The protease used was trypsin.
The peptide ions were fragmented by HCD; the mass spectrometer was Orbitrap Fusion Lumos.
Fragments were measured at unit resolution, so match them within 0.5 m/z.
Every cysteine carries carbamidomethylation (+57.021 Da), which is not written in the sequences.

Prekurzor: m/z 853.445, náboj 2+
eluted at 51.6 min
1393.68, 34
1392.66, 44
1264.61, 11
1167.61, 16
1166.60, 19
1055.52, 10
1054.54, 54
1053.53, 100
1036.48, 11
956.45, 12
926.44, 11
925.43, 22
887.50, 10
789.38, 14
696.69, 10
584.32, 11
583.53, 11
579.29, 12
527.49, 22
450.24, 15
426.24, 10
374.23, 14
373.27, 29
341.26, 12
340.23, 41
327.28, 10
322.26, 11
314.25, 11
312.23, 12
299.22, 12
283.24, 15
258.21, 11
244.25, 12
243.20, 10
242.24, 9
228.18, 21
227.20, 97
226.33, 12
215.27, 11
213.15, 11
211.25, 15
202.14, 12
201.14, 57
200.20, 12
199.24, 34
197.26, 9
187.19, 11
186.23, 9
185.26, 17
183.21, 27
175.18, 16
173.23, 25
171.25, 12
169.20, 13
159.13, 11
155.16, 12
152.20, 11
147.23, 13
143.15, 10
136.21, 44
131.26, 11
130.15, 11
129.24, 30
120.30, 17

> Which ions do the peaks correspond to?
y_1+ 147.23
y_3+ 450.24
y_4+ 579.29
y_7+ 956.45
y_8+ 1053.53
y_8++ 527.49
y_9+ 1166.60
y_11+ 1392.66
b_2+ 201.14
b_3+ 314.25
y_8-NH3+ 1036.48
y_8+ isotope 1054.54
y_9+ isotope 1167.61
y_11+ isotope 1393.68

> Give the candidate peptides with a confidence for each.
EAIPELPTFEEFRK (0.99)

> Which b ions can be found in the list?
b2 and b3.